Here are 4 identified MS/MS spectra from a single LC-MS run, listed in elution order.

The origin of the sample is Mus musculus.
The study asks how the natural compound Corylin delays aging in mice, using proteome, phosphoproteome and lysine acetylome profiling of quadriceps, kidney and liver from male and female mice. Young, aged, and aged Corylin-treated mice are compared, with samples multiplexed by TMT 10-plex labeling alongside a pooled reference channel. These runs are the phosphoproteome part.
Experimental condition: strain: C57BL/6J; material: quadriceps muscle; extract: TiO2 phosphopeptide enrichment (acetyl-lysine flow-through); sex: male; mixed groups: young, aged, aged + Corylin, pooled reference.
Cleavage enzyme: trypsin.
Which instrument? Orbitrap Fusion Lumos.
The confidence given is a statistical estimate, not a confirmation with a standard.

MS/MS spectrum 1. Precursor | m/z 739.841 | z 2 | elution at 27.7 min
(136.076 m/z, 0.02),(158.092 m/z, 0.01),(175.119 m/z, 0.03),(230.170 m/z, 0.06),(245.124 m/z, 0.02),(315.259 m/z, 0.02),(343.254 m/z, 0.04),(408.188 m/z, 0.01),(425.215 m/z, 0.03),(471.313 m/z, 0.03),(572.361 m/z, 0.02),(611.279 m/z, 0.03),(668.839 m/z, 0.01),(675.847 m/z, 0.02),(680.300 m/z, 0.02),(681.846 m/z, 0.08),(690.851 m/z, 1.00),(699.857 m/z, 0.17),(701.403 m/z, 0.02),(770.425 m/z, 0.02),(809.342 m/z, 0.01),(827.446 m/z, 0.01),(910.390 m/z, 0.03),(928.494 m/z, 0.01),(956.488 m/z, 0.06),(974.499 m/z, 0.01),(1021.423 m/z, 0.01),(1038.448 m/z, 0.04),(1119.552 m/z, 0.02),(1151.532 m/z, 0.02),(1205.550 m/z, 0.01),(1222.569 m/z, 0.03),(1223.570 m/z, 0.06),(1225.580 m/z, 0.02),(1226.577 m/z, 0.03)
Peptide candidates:
1. [TMT6plex]-LQTES[Phospho]GEYSR, very high
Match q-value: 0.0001
From protein: Myosin-1 (Myh1, Q5SX40)
Organism: Mus musculus
Measured neutral mass: 1477.667 Da
Interpreted peaks: 175.12 (y(1)), 425.22 (y(3)), 611.28 (y(5)), 343.25 (b(1)), 471.31 (b(2)), 572.36 (b(3)), 701.40 (b(4)), 158.09 (y(1)-17), 245.12 (y(2)-17), 408.19 (y(3)-17), 680.30 (y(6)-98), 809.34 (y(7)-98), 910.39 (y(8)-98), 1038.45 (y(9)-98), 770.43 (b(5)-98), 827.45 (b(6)-98), 956.49 (b(7)-98), 1119.55 (b(8)-98), 315.26 (a(1)), 690.85 (p-98(2+)), 136.08 (imm(Y)), 230.17 (cleaved tag)

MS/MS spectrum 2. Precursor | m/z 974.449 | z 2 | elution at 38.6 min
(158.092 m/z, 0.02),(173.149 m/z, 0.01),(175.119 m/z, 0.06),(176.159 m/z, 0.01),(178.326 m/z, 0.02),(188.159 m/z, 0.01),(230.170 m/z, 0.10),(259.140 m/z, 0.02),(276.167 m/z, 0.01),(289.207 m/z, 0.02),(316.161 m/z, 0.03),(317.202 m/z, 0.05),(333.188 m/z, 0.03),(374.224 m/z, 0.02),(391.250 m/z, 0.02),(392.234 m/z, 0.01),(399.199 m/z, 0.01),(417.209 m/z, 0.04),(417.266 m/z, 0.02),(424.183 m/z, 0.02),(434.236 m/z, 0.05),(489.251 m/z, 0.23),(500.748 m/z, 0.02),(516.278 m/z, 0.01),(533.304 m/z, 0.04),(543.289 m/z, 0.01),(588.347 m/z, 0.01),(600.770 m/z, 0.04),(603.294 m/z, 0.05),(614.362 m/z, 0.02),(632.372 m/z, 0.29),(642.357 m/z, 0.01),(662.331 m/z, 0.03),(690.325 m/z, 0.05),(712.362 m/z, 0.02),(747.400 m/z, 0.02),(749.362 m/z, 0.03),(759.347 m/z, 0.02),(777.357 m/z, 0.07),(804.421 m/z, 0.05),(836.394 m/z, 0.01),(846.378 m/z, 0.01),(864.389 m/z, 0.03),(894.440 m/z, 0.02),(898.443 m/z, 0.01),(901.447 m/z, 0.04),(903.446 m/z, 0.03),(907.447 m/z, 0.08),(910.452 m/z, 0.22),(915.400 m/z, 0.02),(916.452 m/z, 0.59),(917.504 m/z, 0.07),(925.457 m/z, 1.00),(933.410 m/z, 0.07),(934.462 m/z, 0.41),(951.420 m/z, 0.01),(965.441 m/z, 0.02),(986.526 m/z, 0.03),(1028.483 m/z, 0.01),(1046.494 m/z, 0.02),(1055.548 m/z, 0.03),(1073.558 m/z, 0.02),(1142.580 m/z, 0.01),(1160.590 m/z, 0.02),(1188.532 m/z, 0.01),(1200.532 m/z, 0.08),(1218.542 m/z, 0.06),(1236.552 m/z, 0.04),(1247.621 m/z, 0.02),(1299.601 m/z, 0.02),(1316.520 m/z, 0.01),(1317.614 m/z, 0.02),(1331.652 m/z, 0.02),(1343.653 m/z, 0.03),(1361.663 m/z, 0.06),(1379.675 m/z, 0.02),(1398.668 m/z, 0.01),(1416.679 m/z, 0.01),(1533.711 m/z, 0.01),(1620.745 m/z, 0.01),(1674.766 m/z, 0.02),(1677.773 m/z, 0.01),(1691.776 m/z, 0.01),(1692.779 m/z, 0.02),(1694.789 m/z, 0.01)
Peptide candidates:
1. [TMT6plex]-SGDNSSSS[Phospho]LGDVVTGTR, very high
From protein: Voltage-dependent L-type calcium channel subunit beta-1 (Cacnb1, Q8R3Z5)
Organism: Mus musculus
Measured neutral mass: 1946.883 Da
Interpreted peaks: 175.12 (y(1)), 276.17 (y(2)), 333.19 (y(3)), 434.24 (y(4)), 533.30 (y(5)), 632.37 (y(6)), 747.40 (y(7)), 804.42 (y(8)), 917.50 (y(9)), 317.20 (b(1)), 374.22 (b(2)), 489.25 (b(3)), 603.29 (b(4)), 690.33 (b(5)), 777.36 (b(6)), 864.39 (b(7)), 1316.52 (b(11)), 158.09 (y(1)-17), 259.14 (y(2)-17), 316.16 (y(3)-17), 417.21 (y(4)-17), 516.28 (y(5)-17), 614.36 (y(6)-18), 986.53 (y(10)-98), 1073.56 (y(11)-98), 1160.59 (y(12)-98), 1247.62 (y(13)-98), 1361.66 (y(14)-98), 1533.71 (y(16)-98), 759.35 (b(6)-18), 846.38 (b(7)-18), 933.41 (b(8)-98), 1046.49 (b(9)-98), 1218.54 (b(11)-98), 1317.61 (b(12)-98), 1416.68 (b(13)-98), 289.21 (a(1)), 662.33 (a(5)), 749.36 (a(6)), 836.39 (a(7)), 925.46 (p-98(2+)), 965.44 (p-18(2+)), 230.17 (cleaved tag)

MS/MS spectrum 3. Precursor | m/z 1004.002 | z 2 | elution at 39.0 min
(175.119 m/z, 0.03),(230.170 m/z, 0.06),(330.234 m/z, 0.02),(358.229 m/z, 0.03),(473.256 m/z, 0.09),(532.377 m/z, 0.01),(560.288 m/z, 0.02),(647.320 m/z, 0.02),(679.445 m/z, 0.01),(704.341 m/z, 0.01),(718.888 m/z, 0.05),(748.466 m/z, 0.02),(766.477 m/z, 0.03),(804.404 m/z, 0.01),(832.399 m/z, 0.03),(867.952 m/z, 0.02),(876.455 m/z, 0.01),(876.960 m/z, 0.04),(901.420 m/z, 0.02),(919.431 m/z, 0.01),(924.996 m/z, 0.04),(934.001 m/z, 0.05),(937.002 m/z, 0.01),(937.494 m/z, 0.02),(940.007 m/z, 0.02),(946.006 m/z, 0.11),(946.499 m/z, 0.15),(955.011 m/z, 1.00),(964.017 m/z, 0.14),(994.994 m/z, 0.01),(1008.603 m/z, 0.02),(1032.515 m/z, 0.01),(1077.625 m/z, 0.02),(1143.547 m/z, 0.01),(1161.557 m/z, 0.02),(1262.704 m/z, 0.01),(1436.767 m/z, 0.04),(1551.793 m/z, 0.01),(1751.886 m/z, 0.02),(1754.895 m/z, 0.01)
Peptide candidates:
1. [TMT6plex]-QDSSGQSLES[Phospho]FK[TMT6plex]R, high
2. [TMT6plex]-QDSSGQS[Phospho]LESFK[TMT6plex]R, very low
Localization is not certain.
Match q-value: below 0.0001
From protein: Myosin-binding protein C, fast-type (Mybpc2, Q5XKE0)
Organism: Mus musculus
Measured neutral mass: 2005.989 Da
Interpreted peaks, assuming the first: 175.12 (y(1)), 532.38 (y(2)), 679.45 (y(3)), 358.23 (b(1)), 473.26 (b(2)), 560.29 (b(3)), 647.32 (b(4)), 704.34 (b(5)), 832.40 (b(6)), 919.43 (b(7)), 1032.52 (b(8)), 1161.56 (b(9)), 748.47 (y(4)-98), 1077.63 (y(7)-98), 1262.70 (y(9)-98), 1436.77 (y(11)-98), 718.89 (y(11)-98(2+)), 1551.79 (y(12)-98), 901.42 (b(7)-18), 1143.55 (b(9)-18), 867.95 (b(12)-98(2+)), 330.23 (a(1)), 804.40 (a(6)), 955.01 (p-98(2+)), 994.99 (p-18(2+)), 230.17 (cleaved tag)

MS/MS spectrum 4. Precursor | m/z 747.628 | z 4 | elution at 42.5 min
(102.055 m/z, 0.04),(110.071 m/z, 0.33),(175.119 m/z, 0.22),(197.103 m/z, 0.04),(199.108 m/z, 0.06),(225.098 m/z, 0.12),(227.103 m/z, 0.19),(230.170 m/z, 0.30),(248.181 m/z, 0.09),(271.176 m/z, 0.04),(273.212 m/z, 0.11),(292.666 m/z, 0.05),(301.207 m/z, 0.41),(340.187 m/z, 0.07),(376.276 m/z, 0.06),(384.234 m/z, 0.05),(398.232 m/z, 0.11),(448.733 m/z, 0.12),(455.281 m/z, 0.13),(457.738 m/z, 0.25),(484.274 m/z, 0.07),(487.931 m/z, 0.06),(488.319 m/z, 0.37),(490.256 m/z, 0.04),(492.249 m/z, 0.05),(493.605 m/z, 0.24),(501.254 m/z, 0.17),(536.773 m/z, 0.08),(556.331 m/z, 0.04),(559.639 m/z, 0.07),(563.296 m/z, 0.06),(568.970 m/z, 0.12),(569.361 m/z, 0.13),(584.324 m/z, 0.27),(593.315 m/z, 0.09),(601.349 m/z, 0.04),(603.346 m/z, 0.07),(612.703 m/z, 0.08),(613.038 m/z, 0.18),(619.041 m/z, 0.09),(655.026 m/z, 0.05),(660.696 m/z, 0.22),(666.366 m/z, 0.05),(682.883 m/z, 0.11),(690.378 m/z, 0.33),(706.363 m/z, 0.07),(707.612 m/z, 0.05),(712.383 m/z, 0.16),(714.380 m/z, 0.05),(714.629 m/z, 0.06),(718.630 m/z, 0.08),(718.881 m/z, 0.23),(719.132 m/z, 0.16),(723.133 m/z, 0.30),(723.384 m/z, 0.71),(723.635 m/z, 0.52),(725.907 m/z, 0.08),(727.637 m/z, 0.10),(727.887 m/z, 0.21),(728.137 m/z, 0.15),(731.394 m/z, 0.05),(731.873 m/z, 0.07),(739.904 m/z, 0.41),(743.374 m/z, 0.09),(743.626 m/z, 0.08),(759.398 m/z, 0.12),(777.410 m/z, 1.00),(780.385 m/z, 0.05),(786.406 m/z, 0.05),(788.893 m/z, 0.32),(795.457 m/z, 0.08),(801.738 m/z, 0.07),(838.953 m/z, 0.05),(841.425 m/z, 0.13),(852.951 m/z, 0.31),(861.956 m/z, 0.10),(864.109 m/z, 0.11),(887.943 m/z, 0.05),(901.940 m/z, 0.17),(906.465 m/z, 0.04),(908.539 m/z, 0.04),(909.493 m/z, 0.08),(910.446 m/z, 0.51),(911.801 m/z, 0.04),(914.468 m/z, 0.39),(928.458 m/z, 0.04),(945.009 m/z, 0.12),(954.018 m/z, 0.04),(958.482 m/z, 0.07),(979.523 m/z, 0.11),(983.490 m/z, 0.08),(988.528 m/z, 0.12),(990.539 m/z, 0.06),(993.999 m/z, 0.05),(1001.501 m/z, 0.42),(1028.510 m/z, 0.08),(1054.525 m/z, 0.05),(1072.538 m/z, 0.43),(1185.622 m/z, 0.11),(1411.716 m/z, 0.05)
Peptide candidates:
1. [TMT6plex]-APGEQES[Phospho]PK[TMT6plex]NPEIASHSSDSLLR, very high
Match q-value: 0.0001
From protein: Cardiac-enriched FHL2-interacting protein (CEFIP, D3Z1D3)
Organism: Mus musculus
Measured neutral mass: 2986.483 Da
Interpreted peaks: 175.12 (y(1)), 488.32 (y(4)), 603.35 (y(5)), 690.38 (y(6)), 777.41 (y(7)), 914.47 (y(8)), 457.74 (y(8)(2+)), 1001.50 (y(9)), 501.25 (y(9)(2+)), 1072.54 (y(10)), 536.77 (y(10)(2+)), 1185.62 (y(11)), 593.32 (y(11)(2+)), 1411.72 (y(13)), 706.36 (y(13)(2+)), 990.54 (y(16)(2+)), 660.70 (y(16)(3+)), 301.21 (b(1)), 455.28 (b(3)), 584.32 (b(4)), 712.38 (b(5)), 841.43 (b(6)), 731.87 (b(9)(2+)), 788.89 (b(10)(2+)), 901.94 (b(12)(2+)), 958.48 (b(13)(2+)), 994.00 (b(14)(2+)), 271.18 (y(2)-17), 759.40 (y(7)-18), 448.73 (y(8)-18(2+)), 983.49 (y(9)-18), 492.25 (y(9)-18(2+)), 1054.53 (y(10)-18), 910.45 (b(7)-98), 682.88 (b(9)-98(2+)), 739.90 (b(10)-98(2+)), 780.39 (b(10)-17(2+)), 852.95 (b(12)-98(2+)), 909.49 (b(13)-98(2+)), 945.01 (b(14)-98(2+)), 988.53 (b(15)-98(2+)), 1028.51 (b(15)-18(2+)), 273.21 (a(1)), 556.33 (a(4)), 723.13 (p-98(4+)), 743.37 (p-17(4+)), 197.10 (internal-SH-28), 199.11 (internal-PE-28), 225.10 (internal-SH), 227.10 (internal-PE), 340.19 (internal-PEI), 569.36 (internal-PK[TMT6plex]N), 795.46 (internal-PK[TMT6plex]NPE), 908.54 (internal-PK[TMT6plex]NPEI), 102.06 (imm(E)), 110.07 (imm(H)), 230.17 (cleaved tag), 723.38 (p-98(4+) isotope), 723.64 (p-98(4+) 2nd isotope), 743.63 (p-17(4+) isotope)